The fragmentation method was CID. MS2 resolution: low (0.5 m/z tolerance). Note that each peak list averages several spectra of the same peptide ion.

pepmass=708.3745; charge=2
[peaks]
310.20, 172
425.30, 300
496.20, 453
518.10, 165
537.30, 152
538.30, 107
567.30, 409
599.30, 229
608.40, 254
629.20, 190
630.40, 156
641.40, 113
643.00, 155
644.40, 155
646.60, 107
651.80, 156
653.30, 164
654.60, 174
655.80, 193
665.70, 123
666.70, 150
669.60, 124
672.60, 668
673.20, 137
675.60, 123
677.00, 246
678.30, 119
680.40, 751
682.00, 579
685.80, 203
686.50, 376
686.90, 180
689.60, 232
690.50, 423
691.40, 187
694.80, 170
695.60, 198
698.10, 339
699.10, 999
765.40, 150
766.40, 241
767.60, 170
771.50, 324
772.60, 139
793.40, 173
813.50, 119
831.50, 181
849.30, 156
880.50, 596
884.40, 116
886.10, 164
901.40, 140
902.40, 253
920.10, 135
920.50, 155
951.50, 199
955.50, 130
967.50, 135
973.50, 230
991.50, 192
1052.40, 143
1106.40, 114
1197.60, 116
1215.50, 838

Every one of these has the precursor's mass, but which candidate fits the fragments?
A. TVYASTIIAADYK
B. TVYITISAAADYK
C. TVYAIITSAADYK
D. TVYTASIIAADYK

Choice D, TVYTASIIAADYK. Ion types: b and y; matched: 13 for A, 12 for B, 12 for C and 15 for D.

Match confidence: firm
Annotation:
m/z 310.20: y2
m/z 425.30: y3
m/z 496.20: y4
m/z 567.30: y5
m/z 608.40: y11(2+)
m/z 680.40: y6
m/z 699.10: precursor-H2O(2+)
m/z 793.40: y7
m/z 831.50: b8-H2O
m/z 880.50: y8
m/z 920.50: b9
m/z 951.50: y9
m/z 973.50: b10-H2O
m/z 991.50: b10
m/z 1197.60: y11-H2O
m/z 1215.50: y11